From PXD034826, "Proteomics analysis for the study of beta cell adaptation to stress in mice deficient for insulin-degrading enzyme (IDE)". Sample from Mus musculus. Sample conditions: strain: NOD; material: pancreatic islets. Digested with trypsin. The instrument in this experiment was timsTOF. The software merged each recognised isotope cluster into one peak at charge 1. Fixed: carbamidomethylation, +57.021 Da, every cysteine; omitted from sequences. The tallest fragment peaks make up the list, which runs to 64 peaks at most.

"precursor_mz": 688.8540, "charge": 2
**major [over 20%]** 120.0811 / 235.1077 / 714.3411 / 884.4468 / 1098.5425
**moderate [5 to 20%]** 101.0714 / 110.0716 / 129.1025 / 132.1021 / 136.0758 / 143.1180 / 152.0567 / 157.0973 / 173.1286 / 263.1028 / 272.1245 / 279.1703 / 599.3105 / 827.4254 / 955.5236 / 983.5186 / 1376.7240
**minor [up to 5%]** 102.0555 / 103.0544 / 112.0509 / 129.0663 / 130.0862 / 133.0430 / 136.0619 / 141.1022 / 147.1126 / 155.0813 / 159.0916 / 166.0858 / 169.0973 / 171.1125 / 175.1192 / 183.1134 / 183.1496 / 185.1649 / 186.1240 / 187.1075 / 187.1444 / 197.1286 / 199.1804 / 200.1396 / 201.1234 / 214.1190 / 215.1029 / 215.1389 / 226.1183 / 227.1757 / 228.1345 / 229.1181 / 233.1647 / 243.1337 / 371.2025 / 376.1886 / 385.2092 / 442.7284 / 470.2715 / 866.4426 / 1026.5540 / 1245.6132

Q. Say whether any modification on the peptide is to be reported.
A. No modifications to list.

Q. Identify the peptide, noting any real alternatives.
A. RVDVEDLGVDFL
Confidence: 0.99

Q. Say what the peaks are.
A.
  102.0555 E immonium
  120.0811 F immonium
  129.1025 int. GV-CO
  132.1021 y1
  143.1180 int. LG-CO
  157.0973 int. GV
  171.1125 int. LG
  187.1075 int. VD-CO
  201.1234 int. VE-CO
  215.1029 int. VD
  229.1181 int. VE
  235.1077 int. DF-CO
  263.1028 int. DF
  272.1245 int. GVD
  279.1703 y2
  371.2025 b3
  376.1886 y3-H2O
  385.2092 int. DLGV
  442.7284 b8++
  470.2715 b4
  599.3105 b5
  714.3411 b6
  827.4254 b7
  866.4426 b8-H2O
  884.4468 b8
  955.5236 a9
  983.5186 b9
  1098.5425 b10
  1245.6132 b11

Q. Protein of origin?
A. Selenocysteine lyase (Scly, Q9JLI6), residues 230 to 241.